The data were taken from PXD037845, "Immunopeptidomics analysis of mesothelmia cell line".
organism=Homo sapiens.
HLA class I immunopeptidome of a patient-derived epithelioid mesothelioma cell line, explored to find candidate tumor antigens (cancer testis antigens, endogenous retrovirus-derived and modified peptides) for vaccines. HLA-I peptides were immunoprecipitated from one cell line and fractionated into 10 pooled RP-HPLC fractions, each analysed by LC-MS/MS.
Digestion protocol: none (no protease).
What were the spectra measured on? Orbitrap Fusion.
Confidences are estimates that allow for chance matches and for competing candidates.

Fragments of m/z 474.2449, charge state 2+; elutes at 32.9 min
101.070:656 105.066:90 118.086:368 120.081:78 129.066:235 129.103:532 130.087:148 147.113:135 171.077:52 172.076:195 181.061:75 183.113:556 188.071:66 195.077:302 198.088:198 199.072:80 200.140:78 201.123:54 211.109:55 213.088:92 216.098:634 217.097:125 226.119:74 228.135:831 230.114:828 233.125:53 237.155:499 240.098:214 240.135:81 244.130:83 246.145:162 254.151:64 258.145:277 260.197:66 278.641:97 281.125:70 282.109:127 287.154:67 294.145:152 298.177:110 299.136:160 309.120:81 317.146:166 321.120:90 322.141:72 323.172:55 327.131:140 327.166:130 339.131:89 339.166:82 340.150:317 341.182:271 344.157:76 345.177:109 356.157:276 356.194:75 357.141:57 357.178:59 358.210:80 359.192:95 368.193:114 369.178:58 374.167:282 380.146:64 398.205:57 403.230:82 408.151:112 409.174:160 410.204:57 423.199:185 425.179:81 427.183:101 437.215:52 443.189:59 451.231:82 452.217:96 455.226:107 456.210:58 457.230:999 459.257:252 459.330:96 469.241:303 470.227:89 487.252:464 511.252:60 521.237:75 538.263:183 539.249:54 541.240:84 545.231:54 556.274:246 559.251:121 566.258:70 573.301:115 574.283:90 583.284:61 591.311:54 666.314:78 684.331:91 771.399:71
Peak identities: {"y1+": 118.086, "y2+": 246.145, "b2+": 230.114, "b3+": 317.146, "b4+": 374.167, "b5+": 487.252, "b6+": 574.283, "y2-H2O+": 228.135, "y3-H2O+": 356.194, "y3-NH3+": 357.178, "b2-NH3+": 213.088, "b3-H2O+": 299.136, "b4-H2O+": 356.157, "b4-NH3+": 357.141, "b5-H2O+": 469.241, "b5-NH3+": 470.227, "b6-H2O+": 556.274, "b7-H2O+": 684.331, "a5+": 459.257, "int. SGL-H2O": 240.135, "int. SGL": 258.145, "int. SQQ": 344.157, "int. SGLS": 345.177, "Q immonium": 101.070}
Suggested sequence: TQSGLSQQV (prob. 99%)
Chemical formula: C38H66N12O16
Monoisotopic mass: 946.4720 Da
Precursor mass error: +3.5 ppm
Share of listed intensity explained: 37%
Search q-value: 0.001
Neutral mass: 946.475 Da
Order not shown by the fragments: T1-Q2